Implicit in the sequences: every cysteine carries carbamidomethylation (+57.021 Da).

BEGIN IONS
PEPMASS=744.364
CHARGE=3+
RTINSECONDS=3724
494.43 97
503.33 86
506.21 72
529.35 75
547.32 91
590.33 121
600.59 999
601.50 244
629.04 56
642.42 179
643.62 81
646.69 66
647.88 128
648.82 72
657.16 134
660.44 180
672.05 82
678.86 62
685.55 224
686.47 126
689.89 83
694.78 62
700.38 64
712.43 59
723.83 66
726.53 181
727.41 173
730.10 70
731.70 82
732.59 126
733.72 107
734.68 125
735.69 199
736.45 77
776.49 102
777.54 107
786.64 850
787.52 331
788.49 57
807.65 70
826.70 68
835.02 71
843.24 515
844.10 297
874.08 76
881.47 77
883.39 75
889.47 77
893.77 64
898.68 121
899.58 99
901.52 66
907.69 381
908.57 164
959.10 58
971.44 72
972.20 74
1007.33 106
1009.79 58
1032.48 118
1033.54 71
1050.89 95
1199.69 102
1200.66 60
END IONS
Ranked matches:
* MSAQELSN[+0.9840]GIPDSGHLYAALR (prob. 90%)
Chemical formula: C95H151N27O33S
Calculated monoisotopic mass: 2230.0688 Da
Explained intensity: 45%
Measured neutral mass: 2230.070 Da
Annotation: y9^2 at 494.43; b5 at 547.32; y11^2 at 600.59; y12^2 at 657.16; b6 at 660.44; y13^2 at 685.55; y15^2 at 786.64; y16^2 at 843.24; y17^2 at 907.69; y18^2 at 971.44; y19^2 at 1007.33; b10 at 1032.48; b10 M+1 at 1033.54; y20^2 at 1050.89; y11 at 1199.69; y11 M+1 at 1200.66

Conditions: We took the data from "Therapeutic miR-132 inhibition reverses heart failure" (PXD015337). Species of origin: Rattus norvegicus. Recorded for this sample: material: neonatal rat cardiomyocytes, membrane protein fraction. The enzyme used for digestion was trypsin. Data acquired on Orbitrap Fusion Lumos. The fragment scans are low resolution (about ±0.5 m/z).